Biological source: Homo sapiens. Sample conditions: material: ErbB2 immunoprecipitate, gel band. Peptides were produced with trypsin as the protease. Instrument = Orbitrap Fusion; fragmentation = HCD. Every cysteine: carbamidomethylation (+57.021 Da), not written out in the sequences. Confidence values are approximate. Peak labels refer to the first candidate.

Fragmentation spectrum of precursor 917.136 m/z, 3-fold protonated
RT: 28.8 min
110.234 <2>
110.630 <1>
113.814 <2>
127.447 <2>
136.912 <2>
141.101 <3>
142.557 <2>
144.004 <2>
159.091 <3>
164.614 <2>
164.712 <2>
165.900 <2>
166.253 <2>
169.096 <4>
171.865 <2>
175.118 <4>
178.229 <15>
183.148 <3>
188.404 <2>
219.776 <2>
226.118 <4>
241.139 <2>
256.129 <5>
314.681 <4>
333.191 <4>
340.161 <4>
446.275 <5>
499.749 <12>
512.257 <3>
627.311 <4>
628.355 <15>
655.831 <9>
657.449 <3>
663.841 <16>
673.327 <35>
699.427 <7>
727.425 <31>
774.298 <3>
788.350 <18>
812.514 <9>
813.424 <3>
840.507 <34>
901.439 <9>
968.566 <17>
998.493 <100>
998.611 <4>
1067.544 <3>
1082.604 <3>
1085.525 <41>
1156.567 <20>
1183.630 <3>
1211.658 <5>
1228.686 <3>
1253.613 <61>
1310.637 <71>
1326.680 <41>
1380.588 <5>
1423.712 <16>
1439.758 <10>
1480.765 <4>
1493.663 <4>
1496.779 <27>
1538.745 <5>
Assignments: 141.10 internal PA-CO, 169.10 internal PA, 175.12 y1, 226.12 b2, 256.13 internal PAS, 314.68 b5^2, 499.75 y8^2, 512.26 b4-NH3, 627.31 y11^2, 628.36 b5, 663.84 b11^2, 673.33 y5, 699.43 a6, 727.43 b6, 788.35 y6, 812.51 a7, 840.51 b7, 901.44 y7, 968.57 b8, 998.49 y8, 1082.60 b9, 1085.53 y9, 1156.57 y10, 1211.66 b10, 1253.61 y11, 1310.64 y12, 1326.68 b11, 1423.71 y13, 1439.76 b12, 1496.78 b13, 1538.75 y14
First choice: PQRFVVIQNEDLGPASPLDSTFYR (prob. 0.99)
Molecular formula: C124H189N33O38 | Monoisotopic mass: 2748.3871 Da | Intensity explained: 86% | Cleavages seen: 17 of 23 | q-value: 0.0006 | From protein: Receptor tyrosine-protein kinase erbB-2 (ERBB2, P04626) | Species: Homo sapiens | Order taken from the database: P1-Q2, R3-V5, S20-Y23